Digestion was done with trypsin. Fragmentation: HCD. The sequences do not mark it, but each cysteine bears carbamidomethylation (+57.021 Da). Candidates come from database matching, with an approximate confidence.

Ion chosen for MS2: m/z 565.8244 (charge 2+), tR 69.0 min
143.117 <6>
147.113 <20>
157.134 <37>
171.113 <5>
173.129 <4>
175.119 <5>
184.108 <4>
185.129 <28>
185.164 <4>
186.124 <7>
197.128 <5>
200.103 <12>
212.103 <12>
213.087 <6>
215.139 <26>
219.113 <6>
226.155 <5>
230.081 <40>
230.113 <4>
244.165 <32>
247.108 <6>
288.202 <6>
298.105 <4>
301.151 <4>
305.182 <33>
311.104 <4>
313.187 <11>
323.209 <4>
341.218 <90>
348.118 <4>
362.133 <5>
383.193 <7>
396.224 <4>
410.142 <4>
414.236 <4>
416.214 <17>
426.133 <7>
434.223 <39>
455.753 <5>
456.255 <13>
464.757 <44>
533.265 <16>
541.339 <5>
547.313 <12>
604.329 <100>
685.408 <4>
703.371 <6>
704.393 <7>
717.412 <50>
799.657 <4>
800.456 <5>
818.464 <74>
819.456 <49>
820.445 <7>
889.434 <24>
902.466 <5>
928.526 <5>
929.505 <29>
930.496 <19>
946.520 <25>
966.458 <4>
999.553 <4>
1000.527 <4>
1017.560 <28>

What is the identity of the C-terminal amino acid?
That is lysine (K).

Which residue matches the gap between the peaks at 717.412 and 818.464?
The gap is 101.052, which matches threonine (T), residue mass 101.048.

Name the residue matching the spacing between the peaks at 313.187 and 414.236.
Delta = 101.049; match: threonine (T) (residue mass 101.048).

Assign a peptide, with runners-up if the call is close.
LAQTLGIEGTK - 0.99

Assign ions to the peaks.
143.117 → int(LG-CO)
147.113 → y1
157.134 → a2
171.113 → int(LG)
185.129 → b2
197.128 → int(TL-H2O)
200.103 → int(AQ)
212.103 → int(QT-H2O)
215.139 → int(TL)
230.113 → int(QT)
301.151 → int(AQT)
305.182 → y3
313.187 → b3
396.224 → b4-H2O
414.236 → b4
416.214 → y4-H2O
434.223 → y4
464.757 → y9-H2O++
547.313 → y5
604.329 → y6
717.412 → y7
800.456 → y8-H2O
818.464 → y8
929.505 → y9-NH3
946.520 → y9
999.553 → y10-H2O
1000.527 → y10-NH3
1017.560 → y10